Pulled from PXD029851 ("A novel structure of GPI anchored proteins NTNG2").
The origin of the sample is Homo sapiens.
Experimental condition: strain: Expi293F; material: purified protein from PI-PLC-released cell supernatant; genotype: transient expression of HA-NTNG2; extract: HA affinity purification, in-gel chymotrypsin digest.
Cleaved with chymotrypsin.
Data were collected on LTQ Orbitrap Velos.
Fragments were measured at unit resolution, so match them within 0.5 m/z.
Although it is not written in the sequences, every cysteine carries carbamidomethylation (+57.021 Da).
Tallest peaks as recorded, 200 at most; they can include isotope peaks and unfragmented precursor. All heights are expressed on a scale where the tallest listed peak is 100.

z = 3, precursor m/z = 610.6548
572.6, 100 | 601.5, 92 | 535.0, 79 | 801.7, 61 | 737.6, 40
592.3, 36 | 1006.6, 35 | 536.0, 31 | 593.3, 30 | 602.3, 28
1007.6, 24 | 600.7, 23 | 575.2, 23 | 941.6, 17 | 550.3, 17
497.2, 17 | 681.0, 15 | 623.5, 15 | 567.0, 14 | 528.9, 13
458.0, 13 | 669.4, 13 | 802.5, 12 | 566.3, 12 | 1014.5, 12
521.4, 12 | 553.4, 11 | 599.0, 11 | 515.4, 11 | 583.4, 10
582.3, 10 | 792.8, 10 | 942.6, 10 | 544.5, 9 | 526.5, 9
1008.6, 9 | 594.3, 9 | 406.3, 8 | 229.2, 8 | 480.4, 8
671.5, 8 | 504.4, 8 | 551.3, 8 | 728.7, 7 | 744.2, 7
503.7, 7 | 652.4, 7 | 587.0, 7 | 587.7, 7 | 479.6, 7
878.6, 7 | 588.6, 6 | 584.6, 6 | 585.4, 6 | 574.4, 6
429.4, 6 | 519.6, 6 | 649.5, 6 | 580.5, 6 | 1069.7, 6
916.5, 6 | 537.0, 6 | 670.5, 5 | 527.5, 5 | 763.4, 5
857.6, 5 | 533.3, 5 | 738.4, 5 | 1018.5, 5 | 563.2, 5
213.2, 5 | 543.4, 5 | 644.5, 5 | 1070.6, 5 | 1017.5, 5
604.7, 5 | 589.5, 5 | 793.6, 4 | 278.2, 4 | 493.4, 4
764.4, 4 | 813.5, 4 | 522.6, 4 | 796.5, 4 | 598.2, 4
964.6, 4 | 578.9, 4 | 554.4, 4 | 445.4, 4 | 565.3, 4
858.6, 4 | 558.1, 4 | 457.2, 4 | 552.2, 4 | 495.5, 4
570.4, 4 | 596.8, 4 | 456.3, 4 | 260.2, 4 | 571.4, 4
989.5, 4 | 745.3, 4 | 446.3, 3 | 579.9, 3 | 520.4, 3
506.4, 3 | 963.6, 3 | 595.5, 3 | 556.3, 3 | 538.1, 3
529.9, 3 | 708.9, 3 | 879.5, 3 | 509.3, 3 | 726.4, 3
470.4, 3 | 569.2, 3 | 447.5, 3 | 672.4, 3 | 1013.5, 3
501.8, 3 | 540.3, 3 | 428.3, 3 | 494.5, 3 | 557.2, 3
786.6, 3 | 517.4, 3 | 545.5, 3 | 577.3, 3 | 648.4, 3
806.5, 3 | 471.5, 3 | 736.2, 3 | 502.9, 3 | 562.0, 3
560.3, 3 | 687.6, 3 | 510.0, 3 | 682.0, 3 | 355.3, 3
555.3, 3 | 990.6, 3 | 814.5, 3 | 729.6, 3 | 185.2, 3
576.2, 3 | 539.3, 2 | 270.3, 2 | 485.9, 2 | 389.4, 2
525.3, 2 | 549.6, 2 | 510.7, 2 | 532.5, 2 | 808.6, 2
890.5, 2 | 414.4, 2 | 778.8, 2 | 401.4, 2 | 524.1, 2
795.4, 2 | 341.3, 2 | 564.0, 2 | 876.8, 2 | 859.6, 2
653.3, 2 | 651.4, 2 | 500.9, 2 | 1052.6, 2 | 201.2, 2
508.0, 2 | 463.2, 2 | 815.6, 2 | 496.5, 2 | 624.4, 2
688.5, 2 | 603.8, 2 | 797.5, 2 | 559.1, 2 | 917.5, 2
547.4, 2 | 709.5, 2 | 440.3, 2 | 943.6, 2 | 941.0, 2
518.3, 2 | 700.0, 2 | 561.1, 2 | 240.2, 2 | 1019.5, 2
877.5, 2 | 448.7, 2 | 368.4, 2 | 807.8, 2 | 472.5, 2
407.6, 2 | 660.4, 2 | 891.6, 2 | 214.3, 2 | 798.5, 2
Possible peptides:
* DIKLDSEDKDKEGKPL | 99%
PTMs: none
Molecular formula: C78H132N20O30
Calculated monoisotopic mass: 1828.9418 Da
Share of listed intensity explained: 24%
Bond coverage: 5 of 15
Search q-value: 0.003
Source protein: Elongation factor 2 (EEF2, P13639)
Location: 320-335
Observed mass: 1828.943 Da
Stretches of unproven order: I2-L4, S6-E7, K9-L16
Peak assignments: 229.2: y2 or b2, 458.0: y8²⁺, 470.4: b4, 515.4: y9²⁺, 535.0: y14³⁺ or b14³⁺, 572.6: y15³⁺, 623.5: y11²⁺, 681.0: y12²⁺, 737.6: y13²⁺ or b13²⁺, 801.7: y14²⁺ or b14²⁺, 916.5: b8, 917.5: b8 13C